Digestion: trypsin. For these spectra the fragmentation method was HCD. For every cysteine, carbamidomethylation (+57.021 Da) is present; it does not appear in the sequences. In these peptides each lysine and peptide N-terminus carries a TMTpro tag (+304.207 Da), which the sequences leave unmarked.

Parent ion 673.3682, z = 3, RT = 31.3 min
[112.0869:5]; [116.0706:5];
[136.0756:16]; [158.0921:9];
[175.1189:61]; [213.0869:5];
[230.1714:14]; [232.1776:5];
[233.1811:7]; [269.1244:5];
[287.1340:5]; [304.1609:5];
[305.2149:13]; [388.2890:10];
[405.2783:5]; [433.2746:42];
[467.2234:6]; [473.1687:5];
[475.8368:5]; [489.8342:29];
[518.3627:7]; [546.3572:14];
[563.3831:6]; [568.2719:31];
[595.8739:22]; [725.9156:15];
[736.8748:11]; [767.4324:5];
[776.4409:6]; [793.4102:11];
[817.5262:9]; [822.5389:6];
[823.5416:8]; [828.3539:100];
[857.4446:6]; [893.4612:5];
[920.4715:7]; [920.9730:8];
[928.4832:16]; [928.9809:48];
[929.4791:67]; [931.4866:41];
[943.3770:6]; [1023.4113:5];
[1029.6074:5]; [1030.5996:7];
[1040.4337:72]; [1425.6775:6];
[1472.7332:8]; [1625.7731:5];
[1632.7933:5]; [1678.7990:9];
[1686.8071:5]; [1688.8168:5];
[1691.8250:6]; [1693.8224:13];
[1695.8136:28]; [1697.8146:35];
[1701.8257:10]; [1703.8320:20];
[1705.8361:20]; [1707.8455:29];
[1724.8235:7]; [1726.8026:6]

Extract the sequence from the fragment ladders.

For the precursor at m/z 673.3682 in charge state 3+, the neutral mass is 2017.083 Da.

In the y series, reading runs from the C-terminus and begins at water plus a proton (19.018):
y1 175.1189: +156.1011 = R
y2 304.1609: +129.0420 = E
y3 467.2234: +163.0625 = Y
y4 568.2719: +101.0485 = T
y6 828.3539: +260.0820 = a gap, perhaps E + M
y7 943.3770: +115.0231 = D
y8 1040.4337: +97.0567 = P
y9 1472.7332: +432.2995 = K(+304.21)
Mass difference, last y ion to MH+: 545.36 = a gap, perhaps L/I + Q, after taking off the terminal +304.21

b ladder, read from the N-terminal end, beginning with a proton (1.007):
b1 433.2746: +432.2673 = Q with the terminal +304.21
b2 546.3572: +113.0826 = L/I

These singly charged ions give only part of the sequence: QLKPD[260.0820]TYER. L = Leu or Ile.

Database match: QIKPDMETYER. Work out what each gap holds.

- ME: calculated 260.083, observed 260.0820
Total: 2017.080 Da calculated, 2017.083 Da from the precursor.

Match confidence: firm
Fragment assignments: 175.1189 -> y1; 304.1609 -> y2; 467.2234 -> y3; 568.2719 -> y4; 828.3539 -> y6; 943.3770 -> y7; 1040.4337 -> y8; 1472.7332 -> y9; 736.8748 -> y9 2+; 793.4102 -> y10 2+; 433.2746 -> b1; 546.3572 -> b2; 489.8342 -> b3 2+; 595.8739 -> b5 2+; 725.9156 -> b7 2+; 776.4409 -> b8 2+; 158.0921 -> y1-NH3; 287.1340 -> y2-NH3; 1023.4113 -> y8-NH3; 767.4324 -> b8-H2O 2+; 405.2783 -> a1; 518.3627 -> a2; 213.0869 -> internal PD; 473.1687 -> internal PDME; 112.0869 -> immonium R-NH3; 136.0756 -> immonium Y; 305.2149 -> intact tag